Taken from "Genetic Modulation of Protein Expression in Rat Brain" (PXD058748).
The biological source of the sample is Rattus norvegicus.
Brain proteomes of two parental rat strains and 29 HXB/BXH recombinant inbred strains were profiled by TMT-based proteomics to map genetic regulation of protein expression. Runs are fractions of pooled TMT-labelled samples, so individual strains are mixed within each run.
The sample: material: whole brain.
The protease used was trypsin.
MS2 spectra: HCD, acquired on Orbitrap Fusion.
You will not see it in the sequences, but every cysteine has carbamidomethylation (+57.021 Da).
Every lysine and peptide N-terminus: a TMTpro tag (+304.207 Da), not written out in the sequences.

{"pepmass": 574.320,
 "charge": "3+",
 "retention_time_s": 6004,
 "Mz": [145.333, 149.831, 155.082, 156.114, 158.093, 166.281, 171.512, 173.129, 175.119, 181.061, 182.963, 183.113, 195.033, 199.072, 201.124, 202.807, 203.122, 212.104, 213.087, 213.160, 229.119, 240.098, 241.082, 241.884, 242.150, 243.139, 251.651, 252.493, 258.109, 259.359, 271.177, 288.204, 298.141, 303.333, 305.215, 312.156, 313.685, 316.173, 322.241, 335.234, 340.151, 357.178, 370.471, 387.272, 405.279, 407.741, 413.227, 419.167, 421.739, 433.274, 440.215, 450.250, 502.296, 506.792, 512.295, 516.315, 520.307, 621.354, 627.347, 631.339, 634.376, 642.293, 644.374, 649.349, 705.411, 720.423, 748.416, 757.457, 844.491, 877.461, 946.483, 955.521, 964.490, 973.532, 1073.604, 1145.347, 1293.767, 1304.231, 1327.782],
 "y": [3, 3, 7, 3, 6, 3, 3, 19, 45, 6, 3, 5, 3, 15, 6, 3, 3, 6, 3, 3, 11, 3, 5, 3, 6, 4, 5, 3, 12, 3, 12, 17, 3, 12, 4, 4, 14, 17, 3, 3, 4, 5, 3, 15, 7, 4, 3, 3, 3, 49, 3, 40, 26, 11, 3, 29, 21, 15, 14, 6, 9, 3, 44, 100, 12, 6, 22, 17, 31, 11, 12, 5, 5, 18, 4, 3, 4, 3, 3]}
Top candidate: QSEVESIQEVLR [confident, 99%]
Calculated monoisotopic mass: 1719.9328 Da
Share of listed intensity explained: 72%
Bond coverage: 11 of 11
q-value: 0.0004
Protein: Microtubule-actin cross-linking factor 1 (Macf1, D3ZHV2)
Position in protein: 1267-1278
Measured neutral mass: 1719.938 Da
Order not fixed by the main ion series: none
Interpreted peaks:
| m/z | ion |
|---|---|
| 649.349 | b3 |
| 433.274 | b1 |
| 175.119 | y1 |
| 644.374 | y5 |
| 844.491 | y7 |
| 516.315 | y4 |
| 502.296 | b2-H2O |
| 748.416 | b4 |
| 520.307 | b2 |
| 173.129 | int SI-CO |
| 973.532 | y8 |
| 288.204 | y2 |
| 757.457 | y6 |
| 621.354 | a3 |
| 387.272 | y3 |
| 627.347 | y5-NH3 |
| 313.685 | y5-H2O(2+) |
| 258.109 | int QE |
| 271.177 | y2-NH3 |
| 946.483 | b6-H2O |
| 229.119 | int EV |
| 877.461 | b5 |
| 405.279 | a1 |
| 201.124 | int SI |
| 720.423 | a4 |
| 242.150 | int IQ |
| 158.093 | y1-NH3 |
| 631.339 | b3-H2O |
| 955.521 | y8-H2O |
| 357.178 | int QEV |
| 183.113 | int SI-H2O |
| 964.490 | b6 |
| 305.215 | whole tag |
| 213.160 | int VL |
| 240.098 | int QE-H2O |